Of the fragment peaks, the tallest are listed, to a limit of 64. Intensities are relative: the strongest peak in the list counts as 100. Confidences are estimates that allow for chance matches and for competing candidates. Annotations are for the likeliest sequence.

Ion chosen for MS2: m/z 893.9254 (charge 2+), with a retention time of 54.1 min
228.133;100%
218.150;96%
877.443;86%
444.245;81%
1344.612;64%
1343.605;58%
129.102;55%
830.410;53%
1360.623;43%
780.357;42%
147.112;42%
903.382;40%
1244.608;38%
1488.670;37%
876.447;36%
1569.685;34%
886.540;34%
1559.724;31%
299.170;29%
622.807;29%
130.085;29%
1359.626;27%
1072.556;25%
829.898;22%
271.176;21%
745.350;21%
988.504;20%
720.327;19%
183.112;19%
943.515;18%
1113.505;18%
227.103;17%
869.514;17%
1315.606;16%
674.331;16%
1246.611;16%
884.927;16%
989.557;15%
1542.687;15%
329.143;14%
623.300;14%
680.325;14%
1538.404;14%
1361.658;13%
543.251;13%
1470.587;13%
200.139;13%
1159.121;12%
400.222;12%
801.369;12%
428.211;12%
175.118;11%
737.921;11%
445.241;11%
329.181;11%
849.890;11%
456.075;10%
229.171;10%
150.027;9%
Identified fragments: 147.112 = y1 +K, 218.150 = y2 +A, 444.245 = y4 +PE, 674.331 = y6 +TE, 943.515 = y8 +LR, 1072.556 = y9 +E, 1244.608 = y11 +GD, 622.807 = y11^2, 1359.626 = y12 +D, 680.325 = y12^2, 1488.670 = y13 +E, 1559.724 = y14 +A, 780.357 = y14^2, 829.898 = y15^2 +V, 228.133 = b3 +GAV, 299.170 = b4 +A, 428.211 = b5 +E, 1113.505 = b11, 1343.605 = b13 +TE, 1569.685 = b15 +PE, 129.102 = y1-18, 130.085 = y1-17, 329.181 = y3-18, 1542.687 = y14-17, 200.139 = a3, 271.176 = a4, 1315.606 = a13, 884.927 = prec-18^2, 227.103 = internal EP, 1344.612 = b13 isotope, 1360.623 = y12 isotope
Likeliest peptide: GAVAEDGDELRTEPEAK
Reliability: secure, 99%
Competing matches: none
Modifications: none | Theoretical neutral mass: 1785.8381 Da | Explained intensity: 65% | Protein: DNA repair nuclease/redox regulator APEX1 (APEX1, P27695) | Observed mass: 1785.836 Da | Order not shown by the fragments: G1-A2, G7-D8, L10-R11, T12-E13, P14-E15

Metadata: The study's record names Homo sapiens and Mus musculus. enzyme=trypsin. The experiment used Q Exactive as its mass spectrometer.